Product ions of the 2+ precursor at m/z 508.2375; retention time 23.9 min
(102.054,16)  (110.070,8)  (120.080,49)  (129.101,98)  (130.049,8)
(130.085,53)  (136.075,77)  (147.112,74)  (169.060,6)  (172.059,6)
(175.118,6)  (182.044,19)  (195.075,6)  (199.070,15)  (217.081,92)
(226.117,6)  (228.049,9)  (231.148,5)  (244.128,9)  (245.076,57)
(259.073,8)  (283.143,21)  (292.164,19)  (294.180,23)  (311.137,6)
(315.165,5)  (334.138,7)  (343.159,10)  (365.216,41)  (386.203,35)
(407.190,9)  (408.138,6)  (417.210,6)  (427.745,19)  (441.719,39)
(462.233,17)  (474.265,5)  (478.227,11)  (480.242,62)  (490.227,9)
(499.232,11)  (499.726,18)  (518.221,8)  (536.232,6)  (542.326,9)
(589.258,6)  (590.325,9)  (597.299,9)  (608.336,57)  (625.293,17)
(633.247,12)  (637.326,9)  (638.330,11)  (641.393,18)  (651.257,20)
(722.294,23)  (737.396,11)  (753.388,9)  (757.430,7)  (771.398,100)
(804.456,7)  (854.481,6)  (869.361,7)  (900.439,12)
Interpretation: N[Deamidated]EYKDAFK
Assignment confidence: 99%
Monoisotopic mass: 1014.4658 Da; Precursor error: -5.3 ppm; Matched intensity: 80%; Bonds covered: 7 of 7; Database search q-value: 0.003; Neutral mass: 1014.460 Da
Labelled peaks:
(102.054,16) [imm(E)]  (110.070,8) [?]  (120.080,49) [imm(F)]  (129.101,98) [y1-18]  (130.049,8) [?]
(130.085,53) [y1-17]  (136.075,77) [imm(Y)]  (147.112,74) [y1]  (169.060,6) [?]  (172.059,6) [?]
(175.118,6) [?]  (182.044,19) [?]  (195.075,6) [?]  (199.070,15) [?]  (217.081,92) [a2]
(226.117,6) [?]  (228.049,9) [b2-17]  (231.148,5) [?]  (244.128,9) [KD internal]  (245.076,57) [b2]
(259.073,8) [?]  (283.143,21) [?]  (292.164,19) [YK internal]  (294.180,23) [y2]  (311.137,6) [?]
(315.165,5) [KDA internal]  (334.138,7) [DAF internal]  (343.159,10) [?]  (365.216,41) [y3]  (386.203,35) [y6(2+)]
(407.190,9) [YKD internal]  (408.138,6) [b3]  (417.210,6) [?]  (427.745,19) [?]  (441.719,39) [y7-18(2+)]
(462.233,17) [y4-18]  (474.265,5) [?]  (478.227,11) [YKDA internal]  (480.242,62) [y4]  (490.227,9) [?]
(499.232,11) [p-18(2+)]  (499.726,18) [p-17(2+)]  (518.221,8) [b4-18]  (536.232,6) [b4]  (542.326,9) [?]
(589.258,6) [?]  (590.325,9) [y5-18]  (597.299,9) [?]  (608.336,57) [y5]  (625.293,17) [?]
(633.247,12) [b5-18]  (637.326,9) [?]  (638.330,11) [?]  (641.393,18) [?]  (651.257,20) [b5]
(722.294,23) [b6]  (737.396,11) [?]  (753.388,9) [y6-18]  (757.430,7) [?]  (771.398,100) [y6]
(804.456,7) [?]  (854.481,6) [?]  (869.361,7) [b7]  (900.439,12) [y7]

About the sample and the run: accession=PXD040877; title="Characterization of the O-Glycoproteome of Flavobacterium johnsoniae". Organism of origin: Flavobacterium johnsoniae UW101. Proteolysis was carried out with trypsin. Instrument: Orbitrap Fusion Lumos.